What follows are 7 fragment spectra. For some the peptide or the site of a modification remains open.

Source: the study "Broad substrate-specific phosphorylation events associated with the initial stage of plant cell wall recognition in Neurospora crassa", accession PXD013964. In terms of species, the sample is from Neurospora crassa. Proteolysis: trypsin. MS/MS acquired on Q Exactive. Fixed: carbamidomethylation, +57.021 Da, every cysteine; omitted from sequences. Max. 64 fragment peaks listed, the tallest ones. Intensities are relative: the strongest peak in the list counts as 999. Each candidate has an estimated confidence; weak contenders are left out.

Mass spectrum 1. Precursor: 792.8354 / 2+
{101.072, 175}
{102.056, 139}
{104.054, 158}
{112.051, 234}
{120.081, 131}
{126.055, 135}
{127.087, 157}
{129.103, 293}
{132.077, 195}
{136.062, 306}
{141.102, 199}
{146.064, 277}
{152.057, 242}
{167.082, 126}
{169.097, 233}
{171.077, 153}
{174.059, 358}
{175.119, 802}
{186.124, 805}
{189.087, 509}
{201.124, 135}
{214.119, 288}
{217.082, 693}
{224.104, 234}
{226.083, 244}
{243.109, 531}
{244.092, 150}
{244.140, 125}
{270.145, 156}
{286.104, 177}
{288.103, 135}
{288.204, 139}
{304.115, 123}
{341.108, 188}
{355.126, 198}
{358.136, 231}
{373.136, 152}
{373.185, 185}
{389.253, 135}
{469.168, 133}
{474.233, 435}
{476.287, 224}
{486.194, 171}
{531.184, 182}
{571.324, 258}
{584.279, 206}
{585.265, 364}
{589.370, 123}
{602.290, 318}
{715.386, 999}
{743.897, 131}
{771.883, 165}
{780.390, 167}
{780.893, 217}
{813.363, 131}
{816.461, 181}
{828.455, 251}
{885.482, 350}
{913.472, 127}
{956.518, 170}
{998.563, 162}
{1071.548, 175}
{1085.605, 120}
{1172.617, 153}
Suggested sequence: SESS[+79.9663]LST[+79.9663]GSLSTIR [30%]; alternatively SESSLS[+79.9663]T[+79.9663]GSLSTIR [25%]; alternatively SESSLS[+79.9663]TGS[+79.9663]LSTIR [15%]; alternatively SESS[+79.9663]LSTGS[+79.9663]LSTIR [10%]
Peak annotations (first sequence):
{101.072, 175} "?"
{102.056, 139} "imm. E"
{104.054, 158} "?"
{112.051, 234} "?"
{120.081, 131} "?"
{126.055, 135} "?"
{127.087, 157} "?"
{129.103, 293} "?"
{132.077, 195} "?"
{136.062, 306} "?"
{141.102, 199} "?"
{146.064, 277} "?"
{152.057, 242} "?"
{167.082, 126} "?"
{169.097, 233} "?"
{171.077, 153} "?"
{174.059, 358} "?"
{175.119, 802} "y1"
{186.124, 805} "?"
{189.087, 509} "a2"
{201.124, 135} "?"
{214.119, 288} "?"
{217.082, 693} "b2"
{224.104, 234} "?"
{226.083, 244} "?"
{243.109, 531} "?"
{244.092, 150} "?"
{244.140, 125} "?"
{270.145, 156} "?"
{286.104, 177} "b3-H2O"
{288.103, 135} "?"
{288.204, 139} "y2"
{304.115, 123} "b3"
{341.108, 188} "?"
{355.126, 198} "?"
{358.136, 231} "?"
{373.136, 152} "b4-H3PO4"
{373.185, 185} "?"
{389.253, 135} "y3"
{469.168, 133} "?"
{474.233, 435} "?"
{476.287, 224} "y4"
{486.194, 171} "?"
{531.184, 182} "?"
{571.324, 258} "?"
{584.279, 206} "?"
{585.265, 364} "?"
{589.370, 123} "y5"
{602.290, 318} "?"
{715.386, 999} "?"
{743.897, 131} "?"
{771.883, 165} "?"
{780.390, 167} "?"
{780.893, 217} "?"
{813.363, 131} "?"
{816.461, 181} "y8-H3PO4"
{828.455, 251} "?"
{885.482, 350} "?"
{913.472, 127} "?"
{956.518, 170} "?"
{998.563, 162} "?"
{1071.548, 175} "?"
{1085.605, 120} "?"
{1172.617, 153} "?"

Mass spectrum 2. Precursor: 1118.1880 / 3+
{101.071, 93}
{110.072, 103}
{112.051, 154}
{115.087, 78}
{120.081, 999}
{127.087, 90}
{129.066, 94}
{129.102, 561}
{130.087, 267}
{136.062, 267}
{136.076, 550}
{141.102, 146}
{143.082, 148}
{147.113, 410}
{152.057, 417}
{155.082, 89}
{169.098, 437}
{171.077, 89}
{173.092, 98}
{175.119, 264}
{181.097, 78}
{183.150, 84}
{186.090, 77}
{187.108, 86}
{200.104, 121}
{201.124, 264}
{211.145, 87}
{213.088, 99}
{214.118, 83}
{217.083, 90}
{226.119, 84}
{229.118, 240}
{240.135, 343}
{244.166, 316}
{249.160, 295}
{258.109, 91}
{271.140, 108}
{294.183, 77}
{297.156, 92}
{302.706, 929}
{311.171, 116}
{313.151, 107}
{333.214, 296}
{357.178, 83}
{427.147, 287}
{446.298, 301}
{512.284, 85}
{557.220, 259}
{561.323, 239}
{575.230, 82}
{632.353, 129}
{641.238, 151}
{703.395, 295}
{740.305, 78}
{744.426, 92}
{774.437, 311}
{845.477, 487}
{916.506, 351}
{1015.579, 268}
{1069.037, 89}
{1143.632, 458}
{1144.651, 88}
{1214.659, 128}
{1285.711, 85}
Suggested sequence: STSEST[+79.9663]PT[+79.9663]PTTPAFAATATSAAGAVAAAAADLSVK [10%]; alternatively STSEST[+79.9663]PTPTT[+79.9663]PAFAATATSAAGAVAAAAADLSVK [10%]; alternatively STSESTPT[+79.9663]PTT[+79.9663]PAFAATATSAAGAVAAAAADLSVK [10%]
Peak annotations (first sequence):
{101.071, 93} "?"
{110.072, 103} "?"
{112.051, 154} "?"
{115.087, 78} "?"
{120.081, 999} "imm. F"
{127.087, 90} "?"
{129.066, 94} "?"
{129.102, 561} "y1-H2O"
{130.087, 267} "y1-NH3"
{136.062, 267} "?"
{136.076, 550} "?"
{141.102, 146} "?"
{143.082, 148} "?"
{147.113, 410} "y1"
{152.057, 417} "?"
{155.082, 89} "?"
{169.098, 437} "?"
{171.077, 89} "b2-H2O"
{173.092, 98} "?"
{175.119, 264} "?"
{181.097, 78} "?"
{183.150, 84} "?"
{186.090, 77} "?"
{187.108, 86} "?"
{200.104, 121} "int(AAG)"
{201.124, 264} "?"
{211.145, 87} "?"
{213.088, 99} "?"
{214.118, 83} "int(AAA)"
{217.083, 90} "?"
{226.119, 84} "?"
{229.118, 240} "?"
{240.135, 343} "?"
{244.166, 316} "?"
{249.160, 295} "?"
{258.109, 91} "b3-H2O"
{271.140, 108} "int(AAGA)"
{294.183, 77} "?"
{297.156, 92} "?"
{302.706, 929} "?"
{311.171, 116} "?"
{313.151, 107} "?"
{333.214, 296} "y3"
{357.178, 83} "?"
{427.147, 287} "?"
{446.298, 301} "y4"
{512.284, 85} "?"
{557.220, 259} "?"
{561.323, 239} "y5"
{575.230, 82} "b6-H3PO4"
{632.353, 129} "y6"
{641.238, 151} "?"
{703.395, 295} "y7"
{740.305, 78} "?"
{744.426, 92} "?"
{774.437, 311} "y8"
{845.477, 487} "y9"
{916.506, 351} "y10"
{1015.579, 268} "y11"
{1069.037, 89} "?"
{1143.632, 458} "y13"
{1144.651, 88} "?"
{1214.659, 128} "y14"
{1285.711, 85} "y15"

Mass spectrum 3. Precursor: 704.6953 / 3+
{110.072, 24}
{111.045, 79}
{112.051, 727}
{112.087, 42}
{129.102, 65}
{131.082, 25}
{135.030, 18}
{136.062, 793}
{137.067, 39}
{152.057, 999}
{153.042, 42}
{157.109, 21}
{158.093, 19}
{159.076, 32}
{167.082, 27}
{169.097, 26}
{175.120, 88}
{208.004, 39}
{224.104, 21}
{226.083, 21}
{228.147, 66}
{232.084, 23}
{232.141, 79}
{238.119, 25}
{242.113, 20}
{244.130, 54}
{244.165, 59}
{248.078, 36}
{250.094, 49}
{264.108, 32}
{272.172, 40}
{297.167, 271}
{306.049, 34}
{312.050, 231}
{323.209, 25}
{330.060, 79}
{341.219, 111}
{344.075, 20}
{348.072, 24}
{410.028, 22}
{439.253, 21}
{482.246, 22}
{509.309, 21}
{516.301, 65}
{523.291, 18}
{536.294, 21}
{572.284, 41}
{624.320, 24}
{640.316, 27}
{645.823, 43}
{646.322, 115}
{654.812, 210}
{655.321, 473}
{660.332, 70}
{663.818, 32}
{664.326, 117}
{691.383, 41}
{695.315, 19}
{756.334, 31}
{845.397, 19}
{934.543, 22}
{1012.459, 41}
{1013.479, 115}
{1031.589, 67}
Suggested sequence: ASTTGPTAS[+79.9663]KVPPKAEPAPPK [30%]; alternatively ASTT[+79.9663]GPTASKVPPKAEPAPPK [25%]; alternatively AST[+79.9663]TGPTASKVPPKAEPAPPK [15%]; alternatively ASTTGPT[+79.9663]ASKVPPKAEPAPPK [10%]
Peak annotations (first sequence):
{110.072, 24} "?"
{111.045, 79} "?"
{112.051, 727} "?"
{112.087, 42} "?"
{129.102, 65} "y1-H2O"
{131.082, 25} "a2"
{135.030, 18} "?"
{136.062, 793} "?"
{137.067, 39} "?"
{152.057, 999} "?"
{153.042, 42} "?"
{157.109, 21} "?"
{158.093, 19} "?"
{159.076, 32} "b2"
{167.082, 27} "?"
{169.097, 26} "?"
{175.120, 88} "?"
{208.004, 39} "?"
{224.104, 21} "?"
{226.083, 21} "?"
{228.147, 66} "?"
{232.084, 23} "?"
{232.141, 79} "?"
{238.119, 25} "?"
{242.113, 20} "b3-H2O"
{244.130, 54} "?"
{244.165, 59} "y2"
{248.078, 36} "?"
{250.094, 49} "?"
{264.108, 32} "?"
{272.172, 40} "?"
{297.167, 271} "?"
{306.049, 34} "?"
{312.050, 231} "?"
{323.209, 25} "y3-H2O"
{330.060, 79} "?"
{341.219, 111} "y3"
{344.075, 20} "?"
{348.072, 24} "?"
{410.028, 22} "?"
{439.253, 21} "?"
{482.246, 22} "?"
{509.309, 21} "y5"
{516.301, 65} "y10^2"
{523.291, 18} "?"
{536.294, 21} "?"
{572.284, 41} "?"
{624.320, 24} "?"
{640.316, 27} "?"
{645.823, 43} "?"
{646.322, 115} "?"
{654.812, 210} "?"
{655.321, 473} "?"
{660.332, 70} "?"
{663.818, 32} "?"
{664.326, 117} "?"
{691.383, 41} "y7-H2O"
{695.315, 19} "?"
{756.334, 31} "?"
{845.397, 19} "?"
{934.543, 22} "y9"
{1012.459, 41} "?"
{1013.479, 115} "?"
{1031.589, 67} "y10"

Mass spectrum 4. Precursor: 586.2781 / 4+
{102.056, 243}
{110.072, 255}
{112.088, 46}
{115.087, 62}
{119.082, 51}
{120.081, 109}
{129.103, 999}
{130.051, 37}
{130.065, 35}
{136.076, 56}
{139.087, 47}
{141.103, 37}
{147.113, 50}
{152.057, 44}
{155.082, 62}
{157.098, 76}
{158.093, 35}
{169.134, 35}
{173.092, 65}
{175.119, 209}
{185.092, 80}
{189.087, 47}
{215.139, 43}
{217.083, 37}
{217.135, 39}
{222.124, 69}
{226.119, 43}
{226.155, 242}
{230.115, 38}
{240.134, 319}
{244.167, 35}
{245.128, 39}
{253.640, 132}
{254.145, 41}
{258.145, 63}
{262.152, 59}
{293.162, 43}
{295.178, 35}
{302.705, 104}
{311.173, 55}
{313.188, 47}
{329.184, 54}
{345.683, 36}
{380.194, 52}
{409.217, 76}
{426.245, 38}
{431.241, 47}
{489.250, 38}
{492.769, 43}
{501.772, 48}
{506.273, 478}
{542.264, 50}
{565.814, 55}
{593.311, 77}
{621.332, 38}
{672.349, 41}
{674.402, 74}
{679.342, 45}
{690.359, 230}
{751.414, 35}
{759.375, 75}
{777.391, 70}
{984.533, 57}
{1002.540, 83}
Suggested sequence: EKATS[+79.9663]DEEIEKPKSPSPFSR [60%]; alternatively EKAT[+79.9663]SDEEIEKPKSPSPFSR [20%]; alternatively EKATSDEEIEKPKS[+79.9663]PSPFSR [15%]
Peak annotations (first sequence):
{102.056, 243} "a1"
{110.072, 255} "?"
{112.088, 46} "imm. R-NH3"
{115.087, 62} "?"
{119.082, 51} "?"
{120.081, 109} "imm. F"
{129.103, 999} "?"
{130.051, 37} "?"
{130.065, 35} "?"
{136.076, 56} "?"
{139.087, 47} "?"
{141.103, 37} "?"
{147.113, 50} "?"
{152.057, 44} "?"
{155.082, 62} "int(AT-H2O)"
{157.098, 76} "int(SP-CO)"
{158.093, 35} "y1-NH3"
{169.134, 35} "?"
{173.092, 65} "int(AT)"
{175.119, 209} "y1"
{185.092, 80} "int(SP)"
{189.087, 47} "?"
{215.139, 43} "?"
{217.083, 37} "?"
{217.135, 39} "?"
{222.124, 69} "?"
{226.119, 43} "?"
{226.155, 242} "int(KP)"
{230.115, 38} "?"
{240.134, 319} "b2-H2O"
{244.167, 35} "?"
{245.128, 39} "y2-NH3"
{253.640, 132} "y4^2"
{254.145, 41} "?"
{258.145, 63} "b2"
{262.152, 59} "y2"
{293.162, 43} "?"
{295.178, 35} "int(PKS-H2O)"
{302.705, 104} "?"
{311.173, 55} "b3-H2O"
{313.188, 47} "int(PKS)"
{329.184, 54} "b3"
{345.683, 36} "y6^2"
{380.194, 52} "y7-H2O^2"
{409.217, 76} "y3"
{426.245, 38} "?"
{431.241, 47} "?"
{489.250, 38} "y4-NH3"
{492.769, 43} "y9-H2O^2"
{501.772, 48} "y9^2"
{506.273, 478} "y4"
{542.264, 50} "?"
{565.814, 55} "y10^2"
{593.311, 77} "y5"
{621.332, 38} "y11-H2O^2"
{672.349, 41} "y6-H2O"
{674.402, 74} "?"
{679.342, 45} "?"
{690.359, 230} "y6"
{751.414, 35} "y13^2"
{759.375, 75} "y7-H2O"
{777.391, 70} "y7"
{984.533, 57} "y9-H2O"
{1002.540, 83} "y9"

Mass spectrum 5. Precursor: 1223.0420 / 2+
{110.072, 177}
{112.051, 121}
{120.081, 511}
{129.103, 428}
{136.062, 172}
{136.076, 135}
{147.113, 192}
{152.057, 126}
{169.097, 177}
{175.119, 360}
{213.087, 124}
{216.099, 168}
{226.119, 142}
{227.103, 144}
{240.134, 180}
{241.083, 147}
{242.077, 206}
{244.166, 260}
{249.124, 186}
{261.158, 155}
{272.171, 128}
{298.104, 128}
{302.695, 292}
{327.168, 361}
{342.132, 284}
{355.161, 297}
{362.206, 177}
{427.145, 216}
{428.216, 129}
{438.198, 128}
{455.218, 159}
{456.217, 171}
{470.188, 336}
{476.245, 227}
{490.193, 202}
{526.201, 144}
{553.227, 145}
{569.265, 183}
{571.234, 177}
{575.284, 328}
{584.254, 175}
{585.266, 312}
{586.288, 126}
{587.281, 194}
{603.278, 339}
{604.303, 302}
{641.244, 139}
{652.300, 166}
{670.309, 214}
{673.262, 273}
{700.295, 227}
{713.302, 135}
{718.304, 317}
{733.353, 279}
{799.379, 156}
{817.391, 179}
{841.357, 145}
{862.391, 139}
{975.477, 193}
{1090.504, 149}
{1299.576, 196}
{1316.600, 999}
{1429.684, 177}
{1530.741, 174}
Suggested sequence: FTDS[+79.9663]GIDVTLPEDLEEQNTNK [95%]
Calculated monoisotopic mass: 2444.0632 Da
Stretches of unproven order: F1-T2, D3-V8, P11-E12
Peak annotations:
{110.072, 177} "?"
{112.051, 121} "?"
{120.081, 511} "imm. F"
{129.103, 428} "y1-H2O"
{136.062, 172} "?"
{136.076, 135} "?"
{147.113, 192} "y1"
{152.057, 126} "?"
{169.097, 177} "?"
{175.119, 360} "?"
{213.087, 124} "?"
{216.099, 168} "?"
{226.119, 142} "?"
{227.103, 144} "?"
{240.134, 180} "?"
{241.083, 147} "?"
{242.077, 206} "?"
{244.166, 260} "?"
{249.124, 186} "b2"
{261.158, 155} "y2"
{272.171, 128} "?"
{298.104, 128} "?"
{302.695, 292} "?"
{327.168, 361} "?"
{342.132, 284} "int(PED)"
{355.161, 297} "?"
{362.206, 177} "y3"
{427.145, 216} "?"
{428.216, 129} "?"
{438.198, 128} "?"
{455.218, 159} "int(LPED)"
{456.217, 171} "?"
{470.188, 336} "?"
{476.245, 227} "y4"
{490.193, 202} "b5-H3PO4"
{526.201, 144} "?"
{553.227, 145} "?"
{569.265, 183} "?"
{571.234, 177} "?"
{575.284, 328} "?"
{584.254, 175} "int(PEDLE)"
{585.266, 312} "?"
{586.288, 126} "?"
{587.281, 194} "y5-NH3"
{603.278, 339} "b6-H3PO4"
{604.303, 302} "y5"
{641.244, 139} "?"
{652.300, 166} "?"
{670.309, 214} "?"
{673.262, 273} "?"
{700.295, 227} "?"
{713.302, 135} "int(PEDLEE)"
{718.304, 317} "b7-H3PO4"
{733.353, 279} "y6"
{799.379, 156} "?"
{817.391, 179} "?"
{841.357, 145} "?"
{862.391, 139} "y7"
{975.477, 193} "y8"
{1090.504, 149} "y9"
{1299.576, 196} "y11-NH3"
{1316.600, 999} "y11"
{1429.684, 177} "y12"
{1530.741, 174} "y13"

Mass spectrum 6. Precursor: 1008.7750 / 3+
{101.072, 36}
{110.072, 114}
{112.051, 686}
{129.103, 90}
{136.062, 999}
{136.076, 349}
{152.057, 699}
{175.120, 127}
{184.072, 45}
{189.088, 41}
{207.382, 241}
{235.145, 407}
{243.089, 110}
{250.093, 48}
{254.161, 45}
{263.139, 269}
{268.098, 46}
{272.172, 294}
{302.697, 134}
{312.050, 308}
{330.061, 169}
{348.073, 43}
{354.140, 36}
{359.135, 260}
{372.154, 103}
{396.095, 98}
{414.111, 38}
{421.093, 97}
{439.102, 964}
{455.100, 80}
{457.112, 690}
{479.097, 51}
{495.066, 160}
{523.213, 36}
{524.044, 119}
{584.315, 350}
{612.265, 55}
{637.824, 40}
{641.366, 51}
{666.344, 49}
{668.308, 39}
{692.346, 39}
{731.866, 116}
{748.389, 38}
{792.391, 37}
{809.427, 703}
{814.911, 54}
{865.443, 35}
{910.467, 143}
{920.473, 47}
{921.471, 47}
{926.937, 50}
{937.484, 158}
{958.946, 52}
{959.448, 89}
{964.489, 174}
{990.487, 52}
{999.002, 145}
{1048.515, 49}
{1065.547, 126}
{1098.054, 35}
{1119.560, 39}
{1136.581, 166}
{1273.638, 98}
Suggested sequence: YVTSNS[+79.9663]PTS[+79.9663]PTTVQQHAQQPQPSQPR [70%]; alternatively YVTS[+79.9663]NSPTS[+79.9663]PTTVQQHAQQPQPSQPR [20%]; alternatively YVT[+79.9663]SNSPTS[+79.9663]PTTVQQHAQQPQPSQPR [10%]
Peak annotations (first sequence):
{101.072, 36} "imm. Q"
{110.072, 114} "imm. H"
{112.051, 686} "?"
{129.103, 90} "?"
{136.062, 999} "?"
{136.076, 349} "imm. Y"
{152.057, 699} "?"
{175.120, 127} "y1"
{184.072, 45} "?"
{189.088, 41} "?"
{207.382, 241} "?"
{235.145, 407} "a2"
{243.089, 110} "?"
{250.093, 48} "?"
{254.161, 45} "y2-H2O"
{263.139, 269} "b2"
{268.098, 46} "?"
{272.172, 294} "y2"
{302.697, 134} "?"
{312.050, 308} "?"
{330.061, 169} "?"
{348.073, 43} "?"
{354.140, 36} "?"
{359.135, 260} "?"
{372.154, 103} "?"
{396.095, 98} "?"
{414.111, 38} "?"
{421.093, 97} "?"
{439.102, 964} "?"
{455.100, 80} "?"
{457.112, 690} "?"
{479.097, 51} "?"
{495.066, 160} "?"
{523.213, 36} "?"
{524.044, 119} "?"
{584.315, 350} "y5"
{612.265, 55} "?"
{637.824, 40} "?"
{641.366, 51} "?"
{666.344, 49} "?"
{668.308, 39} "?"
{692.346, 39} "y12-H2O^2"
{731.866, 116} "?"
{748.389, 38} "?"
{792.391, 37} "?"
{809.427, 703} "y7"
{814.911, 54} "y14^2"
{865.443, 35} "y15^2"
{910.467, 143} "?"
{920.473, 47} "?"
{921.471, 47} "?"
{926.937, 50} "?"
{937.484, 158} "y8"
{958.946, 52} "?"
{959.448, 89} "?"
{964.489, 174} "y17^2"
{990.487, 52} "?"
{999.002, 145} "y18-H3PO4^2"
{1048.515, 49} "y9-NH3"
{1065.547, 126} "y9"
{1098.054, 35} "y20-H3PO4^2"
{1119.560, 39} "y10-NH3"
{1136.581, 166} "y10"
{1273.638, 98} "y11"

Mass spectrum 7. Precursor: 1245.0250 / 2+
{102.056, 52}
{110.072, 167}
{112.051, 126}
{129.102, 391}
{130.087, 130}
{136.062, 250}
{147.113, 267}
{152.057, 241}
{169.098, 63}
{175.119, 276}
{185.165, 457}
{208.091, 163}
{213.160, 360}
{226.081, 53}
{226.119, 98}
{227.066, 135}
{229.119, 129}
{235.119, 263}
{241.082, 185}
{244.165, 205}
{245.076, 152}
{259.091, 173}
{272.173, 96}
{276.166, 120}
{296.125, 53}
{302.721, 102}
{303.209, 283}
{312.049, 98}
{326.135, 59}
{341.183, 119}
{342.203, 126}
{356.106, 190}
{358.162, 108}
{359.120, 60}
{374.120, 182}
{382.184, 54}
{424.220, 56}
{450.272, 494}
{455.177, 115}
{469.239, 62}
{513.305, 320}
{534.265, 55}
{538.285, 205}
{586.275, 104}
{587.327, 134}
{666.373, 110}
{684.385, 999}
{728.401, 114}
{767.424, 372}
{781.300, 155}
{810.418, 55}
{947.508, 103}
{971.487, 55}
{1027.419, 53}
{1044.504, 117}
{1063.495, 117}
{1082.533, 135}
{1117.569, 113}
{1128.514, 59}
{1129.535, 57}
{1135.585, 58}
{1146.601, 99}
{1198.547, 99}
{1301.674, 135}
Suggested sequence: LVEEDENDTITS[+79.9663]PTT[+79.9663]PHFGVK [45%]; alternatively LVEEDENDTIT[+79.9663]SPTT[+79.9663]PHFGVK [25%]; alternatively LVEEDENDT[+79.9663]ITSPTT[+79.9663]PHFGVK [10%]; alternatively LVEEDENDTITS[+79.9663]PT[+79.9663]TPHFGVK [5%]
Peak annotations (first sequence):
{102.056, 52} "imm. E"
{110.072, 167} "imm. H"
{112.051, 126} "?"
{129.102, 391} "y1-H2O"
{130.087, 130} "y1-NH3"
{136.062, 250} "?"
{147.113, 267} "y1"
{152.057, 241} "?"
{169.098, 63} "?"
{175.119, 276} "?"
{185.165, 457} "a2"
{208.091, 163} "?"
{213.160, 360} "b2"
{226.081, 53} "?"
{226.119, 98} "?"
{227.066, 135} "?"
{229.119, 129} "?"
{235.119, 263} "?"
{241.082, 185} "?"
{244.165, 205} "?"
{245.076, 152} "?"
{259.091, 173} "?"
{272.173, 96} "?"
{276.166, 120} "?"
{296.125, 53} "?"
{302.721, 102} "?"
{303.209, 283} "?"
{312.049, 98} "?"
{326.135, 59} "?"
{341.183, 119} "?"
{342.203, 126} "b3"
{356.106, 190} "?"
{358.162, 108} "int(VEE)"
{359.120, 60} "int(DEN)"
{374.120, 182} "int(EED)"
{382.184, 54} "?"
{424.220, 56} "?"
{450.272, 494} "y4"
{455.177, 115} "?"
{469.239, 62} "?"
{513.305, 320} "?"
{534.265, 55} "?"
{538.285, 205} "?"
{586.275, 104} "b5"
{587.327, 134} "y5"
{666.373, 110} "?"
{684.385, 999} "y6"
{728.401, 114} "?"
{767.424, 372} "y7-H3PO4"
{781.300, 155} "?"
{810.418, 55} "?"
{947.508, 103} "?"
{971.487, 55} "?"
{1027.419, 53} "b9-H2O"
{1044.504, 117} "?"
{1063.495, 117} "y9"
{1082.533, 135} "?"
{1117.569, 113} "?"
{1128.514, 59} "?"
{1129.535, 57} "?"
{1135.585, 58} "?"
{1146.601, 99} "?"
{1198.547, 99} "?"
{1301.674, 135} "?"